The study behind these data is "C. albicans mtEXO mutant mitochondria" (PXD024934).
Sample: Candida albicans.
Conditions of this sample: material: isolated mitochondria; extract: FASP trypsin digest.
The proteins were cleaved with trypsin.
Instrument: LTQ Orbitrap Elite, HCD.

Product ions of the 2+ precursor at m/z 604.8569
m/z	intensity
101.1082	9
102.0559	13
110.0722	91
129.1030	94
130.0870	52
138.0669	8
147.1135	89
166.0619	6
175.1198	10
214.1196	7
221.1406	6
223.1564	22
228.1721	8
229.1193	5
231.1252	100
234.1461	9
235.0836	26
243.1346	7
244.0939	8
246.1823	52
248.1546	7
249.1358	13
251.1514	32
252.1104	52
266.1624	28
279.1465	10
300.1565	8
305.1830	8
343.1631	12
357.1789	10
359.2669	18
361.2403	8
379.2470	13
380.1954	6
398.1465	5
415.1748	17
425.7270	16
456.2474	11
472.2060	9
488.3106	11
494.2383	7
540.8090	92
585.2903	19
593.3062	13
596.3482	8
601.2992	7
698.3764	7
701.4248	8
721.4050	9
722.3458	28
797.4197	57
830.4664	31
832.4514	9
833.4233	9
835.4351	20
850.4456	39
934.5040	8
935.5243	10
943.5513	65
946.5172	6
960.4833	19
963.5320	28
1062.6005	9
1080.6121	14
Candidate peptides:
- KHLENVEIVK: very strong, 99%
Calculated monoisotopic mass: 1207.6925 Da
Matched intensity: 67%
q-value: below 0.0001
Source protein: Aconitate hydratase, mitochondrial (ACO1, P82611)
Position in protein: 44-53
Organism: Candida albicans
Residues whose order the peaks leave open: N5-V6
Peak identities: 147.1135 [y1], 246.1823 [y2], 359.2669 [y3], 488.3106 [y4], 701.4248 [y6], 830.4664 [y7], 943.5513 [y8], 1080.6121 [y9], 540.8090 [y9²⁺], 266.1624 [b2], 379.2470 [b3], 721.4050 [b6], 850.4456 [b7], 425.7270 [b7²⁺], 963.5320 [b8], 1062.6005 [b9], 129.1030 [y1-H2O], 130.0870 [y1-NH3], 228.1721 [y2-H2O], 248.1546 [b2-H2O], 249.1358 [b2-NH3], 361.2403 [b3-H2O], 833.4233 [b7-NH3], 101.1082 [a1], 596.3482 [parent-NH3²⁺], 214.1196 [int NV], 223.1564 [int HL-CO], 229.1193 [int VE], 243.1346 [int LE], 244.0939 [int EN], 251.1514 [int HL], 343.1631 [int ENV], 357.1789 [int LEN], 380.1954 [int HLE], 456.2474 [int LENV], 472.2060 [int ENVE], 494.2383 [int HLEN], 102.0559 [E immonium], 110.0722 [H immonium]